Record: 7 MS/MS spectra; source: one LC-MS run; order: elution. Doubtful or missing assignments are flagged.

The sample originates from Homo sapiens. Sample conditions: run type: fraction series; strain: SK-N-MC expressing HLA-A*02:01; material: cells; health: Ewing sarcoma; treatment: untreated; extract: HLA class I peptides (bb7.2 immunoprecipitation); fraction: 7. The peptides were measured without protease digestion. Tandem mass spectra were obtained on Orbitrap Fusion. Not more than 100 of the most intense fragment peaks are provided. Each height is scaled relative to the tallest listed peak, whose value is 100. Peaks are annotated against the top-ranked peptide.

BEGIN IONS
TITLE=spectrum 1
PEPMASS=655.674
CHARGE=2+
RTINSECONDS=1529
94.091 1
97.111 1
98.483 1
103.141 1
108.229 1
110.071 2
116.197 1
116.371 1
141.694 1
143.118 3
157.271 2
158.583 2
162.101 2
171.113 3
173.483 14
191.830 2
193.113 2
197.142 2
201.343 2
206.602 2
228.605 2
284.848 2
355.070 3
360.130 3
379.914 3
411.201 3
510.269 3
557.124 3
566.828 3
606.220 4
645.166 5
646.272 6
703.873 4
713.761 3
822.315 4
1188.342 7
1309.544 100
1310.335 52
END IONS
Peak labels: no assignments
ID: unassigned

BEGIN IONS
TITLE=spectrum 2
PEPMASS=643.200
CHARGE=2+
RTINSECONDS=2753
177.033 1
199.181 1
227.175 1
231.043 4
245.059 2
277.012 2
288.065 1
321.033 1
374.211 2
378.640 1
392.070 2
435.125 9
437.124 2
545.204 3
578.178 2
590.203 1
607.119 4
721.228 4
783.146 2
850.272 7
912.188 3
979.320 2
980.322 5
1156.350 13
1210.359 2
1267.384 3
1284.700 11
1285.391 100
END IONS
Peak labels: no assignments
ID: none found

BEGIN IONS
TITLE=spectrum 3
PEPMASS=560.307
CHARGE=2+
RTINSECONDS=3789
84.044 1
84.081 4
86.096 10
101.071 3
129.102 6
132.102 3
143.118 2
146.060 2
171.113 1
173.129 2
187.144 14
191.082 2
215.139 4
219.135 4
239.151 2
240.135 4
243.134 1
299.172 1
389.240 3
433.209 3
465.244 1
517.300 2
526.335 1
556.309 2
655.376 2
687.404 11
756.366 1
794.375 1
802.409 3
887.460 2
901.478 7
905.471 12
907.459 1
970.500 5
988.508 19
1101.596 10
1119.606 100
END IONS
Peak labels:
m/z 132.10: y1
m/z 219.14: y2
m/z 465.24: y4
m/z 526.34: b5
m/z 655.38: b6
m/z 802.41: b7
m/z 901.48: b8
m/z 988.51: b9
m/z 970.50: b9-H2O
m/z 1119.61: p
m/z 84.04: imm E-H2O
m/z 84.08: imm K-NH3
m/z 86.10: imm L/I
ID: KIGNLEM(+15.99)VSL, probability 0.90

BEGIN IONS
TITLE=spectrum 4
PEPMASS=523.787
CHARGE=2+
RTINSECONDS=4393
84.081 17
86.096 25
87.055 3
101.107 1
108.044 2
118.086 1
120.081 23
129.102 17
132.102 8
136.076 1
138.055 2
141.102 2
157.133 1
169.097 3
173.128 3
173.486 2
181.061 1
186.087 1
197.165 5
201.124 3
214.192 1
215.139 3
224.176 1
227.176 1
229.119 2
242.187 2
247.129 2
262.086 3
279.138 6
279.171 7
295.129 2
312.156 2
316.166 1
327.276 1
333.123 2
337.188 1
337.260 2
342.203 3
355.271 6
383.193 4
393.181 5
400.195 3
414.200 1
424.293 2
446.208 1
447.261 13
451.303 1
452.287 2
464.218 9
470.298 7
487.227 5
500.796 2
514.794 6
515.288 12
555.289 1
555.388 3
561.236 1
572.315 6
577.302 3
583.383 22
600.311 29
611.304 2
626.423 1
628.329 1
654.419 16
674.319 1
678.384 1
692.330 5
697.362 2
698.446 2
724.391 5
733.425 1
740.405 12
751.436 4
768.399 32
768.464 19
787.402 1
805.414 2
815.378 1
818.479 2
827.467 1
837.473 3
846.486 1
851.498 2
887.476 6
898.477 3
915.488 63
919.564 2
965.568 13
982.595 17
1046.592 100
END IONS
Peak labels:
m/z 132.10: y1
m/z 279.17: y2
m/z 447.26: y4
m/z 400.20: b3
m/z 487.23: b4
m/z 600.31: b5
m/z 697.36: b6
m/z 768.40: b7
m/z 572.32: a5
m/z 740.41: a7
m/z 316.17: internal PAF
m/z 86.10: imm L/I
m/z 120.08: imm F
ID: RQDSIPAFL, probability 0.90
Likely co-fragmented peptide: KILDIANM(+15.99)L (2+), giving b2 242.19, y2 279.14, b3 355.27, y3 393.18, y4 464.22, b4 470.30, y5 577.30, b5 583.38, b6 654.42, y6 692.33, b7 768.46, y7 805.41

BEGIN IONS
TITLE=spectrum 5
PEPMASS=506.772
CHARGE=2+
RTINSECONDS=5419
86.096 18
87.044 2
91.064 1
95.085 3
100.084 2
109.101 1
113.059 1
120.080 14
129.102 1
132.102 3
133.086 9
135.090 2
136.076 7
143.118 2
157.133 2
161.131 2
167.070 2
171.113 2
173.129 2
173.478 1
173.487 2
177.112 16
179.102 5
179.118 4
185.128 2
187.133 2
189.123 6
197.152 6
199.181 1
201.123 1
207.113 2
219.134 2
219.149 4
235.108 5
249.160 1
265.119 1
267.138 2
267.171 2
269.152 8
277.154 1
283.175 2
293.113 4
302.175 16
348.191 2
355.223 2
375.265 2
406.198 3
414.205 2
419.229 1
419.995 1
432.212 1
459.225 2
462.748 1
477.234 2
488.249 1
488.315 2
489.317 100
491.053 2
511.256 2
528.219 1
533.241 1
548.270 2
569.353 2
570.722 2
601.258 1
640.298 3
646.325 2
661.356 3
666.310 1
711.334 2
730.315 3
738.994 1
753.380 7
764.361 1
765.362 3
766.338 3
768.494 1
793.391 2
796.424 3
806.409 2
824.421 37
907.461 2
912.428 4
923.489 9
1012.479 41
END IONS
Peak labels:
m/z 189.12: y2
m/z 235.11: b2
m/z 348.19: b3
m/z 511.26: b4
m/z 640.30: b5
m/z 753.38: b6
m/z 824.42: b7
m/z 923.49: b8
m/z 171.11: y2-H2O
m/z 806.41: b7-H2O
m/z 207.11: a2
m/z 796.42: a7
m/z 406.20: internal IYE
m/z 477.23: internal AIYE
m/z 86.10: imm L/I
m/z 136.08: imm Y
ID: YAIYELAVA, probability 0.95

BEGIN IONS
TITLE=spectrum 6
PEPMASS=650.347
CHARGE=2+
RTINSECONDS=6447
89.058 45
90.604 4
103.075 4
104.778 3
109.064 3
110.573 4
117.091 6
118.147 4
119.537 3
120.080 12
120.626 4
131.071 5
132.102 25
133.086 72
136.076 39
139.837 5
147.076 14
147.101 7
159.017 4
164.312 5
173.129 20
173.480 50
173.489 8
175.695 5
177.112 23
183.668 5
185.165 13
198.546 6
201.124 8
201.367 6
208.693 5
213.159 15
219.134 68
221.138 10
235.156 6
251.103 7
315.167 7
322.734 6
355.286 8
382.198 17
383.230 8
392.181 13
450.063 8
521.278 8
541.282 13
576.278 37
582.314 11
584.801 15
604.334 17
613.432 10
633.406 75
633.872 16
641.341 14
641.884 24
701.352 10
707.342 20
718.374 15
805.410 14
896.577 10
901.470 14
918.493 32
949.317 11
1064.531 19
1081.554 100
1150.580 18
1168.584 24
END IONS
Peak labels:
m/z 132.10: y1
m/z 219.13: y2
m/z 382.20: y3
m/z 582.31: y5
m/z 718.37: b6
m/z 805.41: b7
m/z 918.49: b8
m/z 1081.55: b9
m/z 1168.58: b10
m/z 201.12: y2-H2O
m/z 701.35: b6-NH3
m/z 901.47: b8-NH3
m/z 1064.53: b9-NH3
m/z 1150.58: b10-H2O
m/z 641.34: p-H2O++
m/z 136.08: imm Y
ID: YLQELASIYSL, probability 0.95

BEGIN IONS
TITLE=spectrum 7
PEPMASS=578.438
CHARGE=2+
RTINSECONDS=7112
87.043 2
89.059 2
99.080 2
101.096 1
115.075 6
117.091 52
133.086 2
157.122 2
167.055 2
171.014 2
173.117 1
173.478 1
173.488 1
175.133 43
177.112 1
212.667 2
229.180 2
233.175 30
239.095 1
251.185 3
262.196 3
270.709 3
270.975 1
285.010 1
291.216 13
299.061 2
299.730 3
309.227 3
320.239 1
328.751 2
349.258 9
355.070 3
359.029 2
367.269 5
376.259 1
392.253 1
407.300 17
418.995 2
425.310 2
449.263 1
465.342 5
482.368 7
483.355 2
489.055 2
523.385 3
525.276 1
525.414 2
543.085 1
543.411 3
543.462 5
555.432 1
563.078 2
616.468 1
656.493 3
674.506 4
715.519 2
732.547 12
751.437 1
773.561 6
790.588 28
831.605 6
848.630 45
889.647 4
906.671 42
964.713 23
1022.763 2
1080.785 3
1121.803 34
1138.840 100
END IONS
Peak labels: no assignments
ID: no confident match